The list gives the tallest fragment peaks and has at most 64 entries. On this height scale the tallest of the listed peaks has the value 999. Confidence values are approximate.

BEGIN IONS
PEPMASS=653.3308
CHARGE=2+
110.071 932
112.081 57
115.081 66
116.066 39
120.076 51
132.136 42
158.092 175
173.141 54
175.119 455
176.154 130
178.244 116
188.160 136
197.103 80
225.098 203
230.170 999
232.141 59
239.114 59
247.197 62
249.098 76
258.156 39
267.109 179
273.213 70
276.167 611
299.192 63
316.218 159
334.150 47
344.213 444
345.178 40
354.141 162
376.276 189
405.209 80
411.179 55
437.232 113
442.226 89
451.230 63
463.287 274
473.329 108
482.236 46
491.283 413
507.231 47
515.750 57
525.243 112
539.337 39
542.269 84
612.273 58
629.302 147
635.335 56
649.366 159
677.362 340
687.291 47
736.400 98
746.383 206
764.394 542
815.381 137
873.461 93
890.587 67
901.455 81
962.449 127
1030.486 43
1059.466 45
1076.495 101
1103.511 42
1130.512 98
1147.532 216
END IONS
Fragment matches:
| m/z | ion |
|---|---|
| 175.12 | y1 +R |
| 276.17 | y2 +T |
| 405.21 | y3 +E |
| 542.27 | y4 +H |
| 629.30 | y5 +S |
| 815.38 | y6 +W |
| 962.45 | y7 +F |
| 344.21 | b1 +(+229.16)-N |
| 491.28 | b2 +F |
| 677.36 | b3 +W |
| 764.39 | b4 +S |
| 901.46 | b5 +H |
| 451.23 | b5^2+ |
| 515.75 | b6^2+ +E |
| 158.09 | y1-NH3 |
| 258.16 | y2-H2O |
| 525.24 | y4-NH3 |
| 612.27 | y5-NH3 |
| 746.38 | b4-H2O |
| 442.23 | b5-H2O^2+ |
| 316.22 | a1 |
| 463.29 | a2 |
| 649.37 | a3 |
| 736.40 | a4 |
| 873.46 | a5 |
| 197.10 | internal SH-CO |
| 225.10 | internal SH |
| 239.11 | internal HE-CO |
| 249.10 | internal HE-H2O |
| 267.11 | internal HE |
| 354.14 | internal SHE |
| 411.18 | internal WSH |
| 110.07 | imm(H) |
| 230.17 | whole tag |
Candidates, best first:
- (+229.16)-NFWSHETR (prob. 0.99)
Modified residues: a TMT 6/10/11-plex tag on the N-terminus; Chemical formula: C56[13C]4H85N16[15N]O16; Cleavages seen: 7 of 7; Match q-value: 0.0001; Protein: DNA-dependent protein kinase catalytic subunit (PRKDC, P78527); Protein's organism: Homo sapiens

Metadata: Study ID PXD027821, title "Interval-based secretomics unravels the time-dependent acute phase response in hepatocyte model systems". This one is from Homo sapiens. Sample details: material: secretome (cell culture supernatant). Proteolysis was carried out with trypsin. The experiment used Q Exactive as its mass spectrometer.